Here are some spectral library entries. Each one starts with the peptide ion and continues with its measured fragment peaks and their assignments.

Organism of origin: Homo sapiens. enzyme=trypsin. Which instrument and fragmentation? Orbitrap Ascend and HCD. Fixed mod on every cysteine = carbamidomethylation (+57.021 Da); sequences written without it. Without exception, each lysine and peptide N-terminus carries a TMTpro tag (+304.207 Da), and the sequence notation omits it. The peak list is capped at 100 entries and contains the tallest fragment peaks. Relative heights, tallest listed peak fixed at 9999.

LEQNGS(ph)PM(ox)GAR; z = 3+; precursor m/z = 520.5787
158.092 [499] y1-NH3
175.119 [1821] y1
195.655 [280]
196.108 [217]
224.066 [342]
226.082 [380]
230.170 [283]
240.097 [841]
241.092 [464]
242.137 [663] y5-CH4SO++
246.155 [441] y2
274.136 [2519] y5++
274.174 [499]
276.647 [578]
293.123 [282]
303.177 [3335] y3
305.159 [983]
305.213 [1846] intact tag
308.647 [822] y6-H3PO4++
335.097 [410]
337.113 [393]
337.157 [2458] y7-H3PO4++
344.661 [373]
345.153 [338]
376.660 [1601]
377.153 [367]
385.666 [435]
386.214 [2595] y4-CH4SO
390.303 [1669] a1
404.156 [378]
408.691 [284]
409.182 [469]
417.293 [528]
417.696 [244]
418.135 [309]
418.298 [9999] b1
423.735 [304]
440.690 [408]
441.182 [616]
446.130 [242]
449.235 [568]
449.696 [461]
450.212 [2035] y4
454.907 [875]
455.235 [1360]
460.910 [1337]
462.258 [406]
464.698 [228]
466.742 [1013]
470.565 [678]
470.761 [344]
471.263 [7582]
475.256 [737]
475.748 [1440]
476.239 [554]
476.568 [1038]
480.269 [287]
481.916 [372]
482.244 [1026]
483.267 [3078] y5-CH4SO
484.262 [2209]
488.791 [227]
511.291 [547]
547.265 [3405] y5
547.341 [8949] b2
552.288 [531]
564.368 [1647]
571.778 [308]
609.310 [2690]
616.287 [584] y6-H3PO4
647.405 [572] a3
657.389 [402] b3-H2O
673.307 [3073] y7-H3PO4
675.399 [3847] b3
692.425 [767]
706.326 [1459]
723.352 [2507]
752.314 [217]
770.323 [1332]
771.283 [398] y7
772.416 [263] b4-NH3
779.385 [218]
780.383 [770]
783.390 [242]
784.395 [366]
786.400 [605]
787.349 [2055] y8-H3PO4
789.442 [1005] b4
798.317 [263]
817.358 [714]
834.383 [1016]
846.461 [266] b5
851.412 [234]
881.357 [573]
885.324 [416] y8
898.381 [756]
898.460 [547]
915.483 [819] b6-H3PO4
945.413 [254]
963.425 [232]
Match confidence: very strong

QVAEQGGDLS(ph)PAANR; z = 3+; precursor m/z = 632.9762
158.092 [402] y1-NH3
167.081 [356]
169.061 [247]
173.092 [520] internal-AE-CO
175.119 [1492] y1
184.060 [232]
186.087 [504] internal-QG
195.076 [232]
201.087 [1551] internal-AE
201.123 [224]
230.077 [362] internal-GGD
238.118 [310]
240.098 [1691] internal-EQ-H2O
240.134 [225] internal-PAA
258.108 [394] internal-EQ
264.647 [864] y5++
272.135 [457] y2-NH3
289.161 [1424] y2
297.119 [240]
299.159 [714] y6-H3PO4++
302.193 [1271]
305.214 [432] intact tag
322.241 [244]
329.146 [216] internal-AEQ
337.150 [229]
340.125 [493]
341.109 [446]
355.701 [1074] y7-H3PO4++
358.135 [388] internal-QGGD
360.199 [1532] y3
366.714 [566]
405.278 [496] a1
431.236 [1132] y4
432.270 [354]
432.719 [313]
433.273 [7768] b1
441.725 [291] y9-H3PO4++
452.142 [346]
459.253 [945]
461.230 [350]
469.168 [324]
470.236 [841] y10-H3PO4++
504.347 [726] a2
511.261 [331] y5-NH3
516.748 [296]
525.259 [942]
525.753 [663]
528.288 [8344] y5
531.336 [500]
532.341 [9999] b2
534.266 [235] y11-H3PO4++
575.384 [554] a3
577.327 [498]
578.641 [1789]
579.301 [303]
580.281 [252]
581.266 [386]
597.310 [3127] y6-H3PO4
599.973 [1028]
600.306 [1365]
602.375 [333]
603.379 [8324] b3
611.634 [219]
625.305 [915]
677.276 [528] y6-H2O
695.287 [1268] y6
704.426 [1075] a4
710.394 [4157] y7-H3PO4
720.377 [228]
731.419 [276]
732.421 [6357] b4
749.446 [302]
784.411 [265]
787.387 [307]
789.897 [252]
808.367 [595] y7
825.421 [1203] y8-H3PO4
860.479 [1691] b5
864.429 [222]
882.441 [2425] y9-H3PO4
917.501 [665] b6
921.453 [587]
922.438 [325]
923.401 [254] y8
939.463 [6542] y10-H3PO4
957.476 [520]
974.522 [412] b7
980.418 [539] y9
1037.439 [1565] y10
1049.510 [264]
1050.495 [1781]
1067.520 [821] y11-H3PO4
1071.538 [218] b8-H2O
1072.524 [274] b8-NH3
1089.549 [1753] b8
1148.472 [573] y11-NH3
1161.526 [477]
1178.551 [340]
1196.559 [526] y12-H3PO4
1271.651 [344] b10-H3PO4
Match confidence: very strong

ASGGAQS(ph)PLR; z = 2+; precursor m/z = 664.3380
175.119 [558] y1
230.171 [111]
368.230 [116] y3-NH3
376.253 [231] b1
385.257 [1105] y3
577.329 [127] b4
606.347 [426]
606.840 [176]
615.351 [9999] p-H3PO4++
624.357 [1831]
648.366 [252] b5
655.336 [195] p-H2O++
776.425 [223] b6
845.446 [912] b7-H3PO4
854.450 [254] y9-H3PO4
863.458 [101]
1000.532 [142]
1051.537 [107]
1057.557 [101]
1067.563 [219]
1068.560 [744]
1072.569 [591]
1074.577 [654]
1075.577 [708]
1086.571 [115]
1093.588 [107]
1166.537 [109]
1173.555 [100]
Match confidence: very strong

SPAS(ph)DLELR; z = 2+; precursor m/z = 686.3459
158.092 [123] y1-NH3
175.119 [536] y1
230.170 [115]
271.176 [160] y2-NH3
288.203 [1019] y2
305.214 [114] intact tag
353.146 [113]
364.251 [117] a1
372.695 [106]
392.246 [743] b1
429.237 [113]
530.329 [1057] y4
622.352 [111]
628.352 [445]
637.357 [9999] p-H3PO4++
645.356 [203] y5
646.362 [1035]
744.384 [618] b5-H3PO4
857.468 [141] b6-H3PO4
882.466 [762] y8-H3PO4
969.501 [123]
986.511 [638] b7-H3PO4
1044.543 [123]
1095.548 [159]
1099.587 [196] b8-H3PO4
1101.567 [117]
1111.573 [221]
1112.570 [686]
1113.570 [859]
1116.579 [505]
1117.584 [578]
1118.588 [902]
Match confidence: strong

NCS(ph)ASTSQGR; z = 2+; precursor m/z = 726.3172
158.092 [121] y1-NH3
175.119 [385] y1
315.074 [102]
419.257 [266] b1
447.230 [211] y4
548.280 [171] y5
557.557 [110]
622.819 [124]
631.824 [1313]
635.310 [198] y6
645.948 [102]
648.310 [285] b3-H3PO4
659.318 [211]
668.323 [839]
668.815 [385]
677.329 [9999] p-H3PO4++
677.380 [119]
686.334 [3244]
706.347 [594] y7
708.306 [189]
717.311 [365] p-H2O++
717.803 [249] p-NH3++
719.343 [122] b4-H3PO4
759.475 [102]
775.366 [135] y8-H3PO4
886.335 [106]
907.428 [114] b6-H3PO4
935.399 [113] y9-H3PO4
1049.442 [159]
1100.512 [122]
1101.505 [184]
1102.501 [212]
1105.517 [248]
1107.518 [183]
1121.473 [162]
1174.497 [107]
1175.492 [169]
1178.510 [106]
1179.520 [123]
1180.508 [166]
1181.515 [209]
1191.514 [388]
1192.513 [1141]
1196.524 [881]
1198.534 [846]
1209.521 [139]
1210.521 [191]
1214.539 [123]
1215.538 [127]
1216.539 [301]
1224.512 [152]
1273.467 [107]
1290.487 [155]
1291.483 [161]
1296.512 [143]
Match confidence: very strong